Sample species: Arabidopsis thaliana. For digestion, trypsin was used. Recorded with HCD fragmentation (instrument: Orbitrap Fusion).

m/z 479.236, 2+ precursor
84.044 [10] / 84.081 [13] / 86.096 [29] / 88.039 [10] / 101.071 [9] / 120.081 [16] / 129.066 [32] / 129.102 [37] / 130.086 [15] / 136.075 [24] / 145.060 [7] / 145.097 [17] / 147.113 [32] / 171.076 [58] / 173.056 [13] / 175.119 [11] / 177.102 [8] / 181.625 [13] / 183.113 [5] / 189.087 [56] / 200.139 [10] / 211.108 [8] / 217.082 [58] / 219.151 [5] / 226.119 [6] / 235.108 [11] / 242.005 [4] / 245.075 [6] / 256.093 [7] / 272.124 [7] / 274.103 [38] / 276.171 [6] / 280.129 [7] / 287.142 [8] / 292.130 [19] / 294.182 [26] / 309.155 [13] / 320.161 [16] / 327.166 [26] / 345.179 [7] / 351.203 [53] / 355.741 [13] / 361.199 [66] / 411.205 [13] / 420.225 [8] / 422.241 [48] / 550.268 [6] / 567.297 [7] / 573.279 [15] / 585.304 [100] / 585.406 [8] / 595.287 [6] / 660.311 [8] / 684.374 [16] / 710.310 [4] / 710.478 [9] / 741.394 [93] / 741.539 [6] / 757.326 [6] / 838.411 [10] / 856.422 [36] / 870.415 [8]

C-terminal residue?
Lysine, symbol K.

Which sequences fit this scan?
TDGVYAGFK
Posterior probability: 0.99

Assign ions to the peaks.
84.081 is imm. K-17, 88.039 is imm. D, 101.071 is AG-28 internal, 120.081 is imm. F, 129.066 is AG internal, 129.102 is y1-18, 130.086 is y1-17, 136.075 is imm. Y, 145.060 is DG-28 internal, 147.113 is y1, 173.056 is DG internal, 189.087 is a2, 217.082 is b2, 235.108 is YA internal, 256.093 is b3-18, 272.124 is DGV internal, 274.103 is b3, 276.171 is y2-18, 292.130 is YAG internal, 294.182 is y2, 320.161 is GVY internal, 351.203 is y3, 422.241 is y4, 585.304 is y5, 684.374 is y6, 741.394 is y7, 838.411 is y8-18, 856.422 is y8

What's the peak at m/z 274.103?
You are looking at b3 at m/z 274.103, which corresponds to the first 3 residues (TDG), charge 1+.